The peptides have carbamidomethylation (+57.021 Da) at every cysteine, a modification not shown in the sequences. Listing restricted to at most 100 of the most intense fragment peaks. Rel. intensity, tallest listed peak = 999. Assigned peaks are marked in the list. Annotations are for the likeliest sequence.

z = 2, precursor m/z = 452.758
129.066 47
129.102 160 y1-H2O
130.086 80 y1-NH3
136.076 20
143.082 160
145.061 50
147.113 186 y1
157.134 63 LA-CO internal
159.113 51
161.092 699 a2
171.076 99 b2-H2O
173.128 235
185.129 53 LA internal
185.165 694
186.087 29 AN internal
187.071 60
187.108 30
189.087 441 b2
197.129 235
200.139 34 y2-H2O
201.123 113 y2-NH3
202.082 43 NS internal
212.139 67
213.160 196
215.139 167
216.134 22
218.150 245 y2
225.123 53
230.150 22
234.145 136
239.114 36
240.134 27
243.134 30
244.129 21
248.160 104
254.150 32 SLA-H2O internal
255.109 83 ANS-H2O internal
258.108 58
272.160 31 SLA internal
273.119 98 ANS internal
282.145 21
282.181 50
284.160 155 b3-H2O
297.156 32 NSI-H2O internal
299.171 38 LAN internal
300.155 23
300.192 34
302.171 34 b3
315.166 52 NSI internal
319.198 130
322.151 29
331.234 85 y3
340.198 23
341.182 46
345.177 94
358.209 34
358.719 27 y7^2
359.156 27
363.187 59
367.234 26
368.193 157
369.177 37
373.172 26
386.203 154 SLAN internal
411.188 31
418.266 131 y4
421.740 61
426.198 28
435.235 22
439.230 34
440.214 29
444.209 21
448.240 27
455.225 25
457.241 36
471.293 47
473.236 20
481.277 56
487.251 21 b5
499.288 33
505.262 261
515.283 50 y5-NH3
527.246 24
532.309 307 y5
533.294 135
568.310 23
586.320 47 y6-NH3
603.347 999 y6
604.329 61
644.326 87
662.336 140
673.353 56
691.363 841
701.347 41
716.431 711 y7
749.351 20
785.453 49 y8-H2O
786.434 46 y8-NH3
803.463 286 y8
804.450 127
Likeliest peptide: TSLANSIAK
Match confidence: very strong
Mods: none; Formula: C38H69N11O14; Theoretical neutral mass: 903.5025 Da; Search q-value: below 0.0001; Order taken from the database: none
Looks chimeric with: VLSVGEATK/2 at m/z 452.26, with b2 213.160, y2 248.160, b3 300.192, y3 319.198, y4 448.240, y5 505.262, y6 604.329, y7 691.363, y8 804.450

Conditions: The study covers Sulfurospirillum multivorans and Sulfurospirillum cavolei NBRC 109482. Sample details: material: cells; extract: crude extract, short SDS gel cleanup. Enzymatic digestion was performed using trypsin. Recorded with HCD fragmentation (instrument: Orbitrap Fusion).